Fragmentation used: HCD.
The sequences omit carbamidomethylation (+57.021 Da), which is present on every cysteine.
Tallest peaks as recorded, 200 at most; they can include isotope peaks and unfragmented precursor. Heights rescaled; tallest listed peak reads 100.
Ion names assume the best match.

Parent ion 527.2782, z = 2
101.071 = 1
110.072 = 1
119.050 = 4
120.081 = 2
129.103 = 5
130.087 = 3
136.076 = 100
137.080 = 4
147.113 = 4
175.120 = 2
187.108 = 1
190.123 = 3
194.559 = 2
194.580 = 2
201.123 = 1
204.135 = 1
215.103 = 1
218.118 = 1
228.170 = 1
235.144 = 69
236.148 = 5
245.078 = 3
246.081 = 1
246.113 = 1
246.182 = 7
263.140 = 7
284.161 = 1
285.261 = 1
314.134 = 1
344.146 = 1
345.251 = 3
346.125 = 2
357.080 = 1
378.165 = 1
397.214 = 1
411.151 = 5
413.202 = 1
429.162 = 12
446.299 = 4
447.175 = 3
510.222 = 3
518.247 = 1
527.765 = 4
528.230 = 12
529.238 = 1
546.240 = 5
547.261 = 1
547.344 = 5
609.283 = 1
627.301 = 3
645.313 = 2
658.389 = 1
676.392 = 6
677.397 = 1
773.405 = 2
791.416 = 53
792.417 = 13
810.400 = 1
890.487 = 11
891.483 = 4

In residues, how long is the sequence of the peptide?
Length: 9 residues.

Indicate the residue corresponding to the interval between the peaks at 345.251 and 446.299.
The spacing of 101.048 matches threonine (T), whose residue mass is 101.048.

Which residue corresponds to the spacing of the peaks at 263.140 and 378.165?
Delta = 115.025; match: aspartate (D) (residue mass 115.027).

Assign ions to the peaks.
y1 147.113
y2 246.182
y3 345.251
y4 446.299
y5 547.344
y6 676.392
y7 791.416
y8 890.487
b2 263.140
b3 378.165
y1-H2O 129.103
y1-NH3 130.087
y2-H2O 228.170
y7-H2O 773.405
a2 235.144
int(VD-CO) 187.108
int(TV) 201.123
int(VD) 215.103
int(DE) 245.078
int(VDE) 344.146
int(DET) 346.125
int(DETT) 447.175
Imm-Y 136.076
Imm-Y isotope 137.080
a2 isotope 236.148
int(DE) isotope 246.081
y6 isotope 677.397
y7 isotope 792.417
y8 isotope 891.483

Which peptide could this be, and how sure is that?
- YVDETTVVK, 99%

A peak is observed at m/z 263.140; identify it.
Peak at m/z 263.140, assigned b2: the first 2 residues (YV), charge 1+.

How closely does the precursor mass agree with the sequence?
The expected m/z is 527.2768, making the error +2.7 ppm.

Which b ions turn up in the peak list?
b2 and b3.

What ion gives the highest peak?
m/z 136.076 corresponds to Imm-Y, i.e. the immonium ion of tyrosine.